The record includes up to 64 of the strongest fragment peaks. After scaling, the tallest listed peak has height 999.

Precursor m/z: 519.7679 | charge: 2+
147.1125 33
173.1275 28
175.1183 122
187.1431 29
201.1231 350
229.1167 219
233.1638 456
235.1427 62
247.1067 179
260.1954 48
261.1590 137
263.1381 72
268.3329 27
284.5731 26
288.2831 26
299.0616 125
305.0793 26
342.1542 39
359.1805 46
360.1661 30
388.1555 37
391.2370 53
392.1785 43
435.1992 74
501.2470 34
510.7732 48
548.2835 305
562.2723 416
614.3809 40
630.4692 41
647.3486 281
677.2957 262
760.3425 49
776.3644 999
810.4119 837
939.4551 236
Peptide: VEYVLMER
P(correct): 99%
Modified residues: none
Calculated mass: 1037.5216 Da
Mass error: -0.3 ppm
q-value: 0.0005
Measured neutral mass: 1037.521 Da
Residues whose order the peaks leave open: M6-E7
Assignments: 175.1183 = y(1); 201.1231 = a(2); 229.1167 = b(2); 235.1427 = internal YV-CO; 263.1381 = internal YV; 392.1785 = b(3); 435.1992 = y(3); 548.2835 = y(4); 647.3486 = y(5); 810.4119 = y(6); 939.4551 = y(7)

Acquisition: The sample originates from Arabidopsis thaliana. Peptides were generated by digestion with trypsin.